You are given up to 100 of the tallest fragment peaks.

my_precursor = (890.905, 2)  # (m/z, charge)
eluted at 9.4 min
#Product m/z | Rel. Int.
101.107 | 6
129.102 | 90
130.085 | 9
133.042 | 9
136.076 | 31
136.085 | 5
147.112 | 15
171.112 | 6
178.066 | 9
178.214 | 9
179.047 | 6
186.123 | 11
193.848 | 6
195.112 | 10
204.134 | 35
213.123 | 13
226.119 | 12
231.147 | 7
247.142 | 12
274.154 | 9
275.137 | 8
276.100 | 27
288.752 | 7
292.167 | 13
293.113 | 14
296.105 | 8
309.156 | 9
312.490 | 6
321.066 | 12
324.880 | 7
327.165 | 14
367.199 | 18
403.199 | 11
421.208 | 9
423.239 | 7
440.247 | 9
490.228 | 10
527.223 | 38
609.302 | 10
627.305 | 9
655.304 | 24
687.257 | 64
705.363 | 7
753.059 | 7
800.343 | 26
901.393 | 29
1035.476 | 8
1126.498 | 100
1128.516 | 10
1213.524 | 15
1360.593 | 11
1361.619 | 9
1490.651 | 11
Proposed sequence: KYEFSPQTLC[+57.0215]C[+57.0215]YGK
Confidence: 99%
Modifications: carbamidomethylation on C10 and carbamidomethylation on C11; Calculated mass: 1779.7960 Da; Observed mass: 1779.795 Da; Residues whose order the peaks leave open: K1-Y2, P6-Q7
Fragment ions: y9 = 1126.498, y1-18 = 129.102, y5 = 687.257, y4 = 527.223, y2 = 204.134, Y immonium = 136.076, y7 = 901.393, y6 = 800.343, b5 = 655.304, y3 = 367.199, y10 = 1213.524, y1 = 147.112, internal YE = 293.113, internal PQT = 327.165, b2 = 292.167, internal C[+57.0215]C[+57.0215] = 321.066, internal PQ = 226.119, y11 = 1360.593, y2-18 = 186.123, b3-18 = 403.199, b3 = 421.208, y1-17 = 130.085, b2-18 = 274.154, C(cam) immonium = 133.042, internal PQTL = 440.247, internal PQT-18 = 309.156, b2-17 = 275.137, a1 = 101.107

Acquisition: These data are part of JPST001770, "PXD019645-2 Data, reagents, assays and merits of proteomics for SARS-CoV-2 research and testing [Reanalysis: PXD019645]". The digestion used trypsin. MS used: Orbitrap Fusion Lumos.